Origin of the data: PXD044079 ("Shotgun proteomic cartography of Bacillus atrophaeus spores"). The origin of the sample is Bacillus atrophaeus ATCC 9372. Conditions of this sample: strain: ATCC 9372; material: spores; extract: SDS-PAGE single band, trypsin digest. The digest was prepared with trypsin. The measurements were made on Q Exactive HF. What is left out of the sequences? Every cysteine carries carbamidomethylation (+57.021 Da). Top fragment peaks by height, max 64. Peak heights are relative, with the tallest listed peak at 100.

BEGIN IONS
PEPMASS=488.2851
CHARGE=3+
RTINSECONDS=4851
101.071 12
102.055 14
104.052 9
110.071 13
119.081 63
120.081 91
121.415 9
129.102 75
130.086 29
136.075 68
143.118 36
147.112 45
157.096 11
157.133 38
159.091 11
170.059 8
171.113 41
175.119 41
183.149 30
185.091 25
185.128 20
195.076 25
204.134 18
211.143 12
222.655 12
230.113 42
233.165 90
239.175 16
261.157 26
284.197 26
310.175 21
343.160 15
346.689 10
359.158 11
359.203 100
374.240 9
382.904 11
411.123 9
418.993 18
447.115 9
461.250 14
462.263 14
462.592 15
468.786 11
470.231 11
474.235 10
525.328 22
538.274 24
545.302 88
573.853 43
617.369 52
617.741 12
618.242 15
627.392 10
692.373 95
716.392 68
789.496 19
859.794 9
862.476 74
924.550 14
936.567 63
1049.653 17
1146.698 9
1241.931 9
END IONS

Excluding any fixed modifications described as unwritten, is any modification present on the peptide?
No.

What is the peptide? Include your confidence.
TQSPIFLRPIYK (almost certain)

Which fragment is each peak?
Imm-Q (101.071), Imm-F (120.081), y(1)-H2O (129.102), y(1)-NH3 (130.086), Imm-Y (136.075), y(1) (147.112), b(2) (230.113), y(2) (310.175), y(9)+++ (382.904), y(7)++ (468.786), y(8)++ (525.328), y(9)++ (573.853), y(10)++ (617.369), internal PIFLR (627.392), y(6) (789.496), y(7) (936.567), y(8) (1049.653), y(9) (1146.698)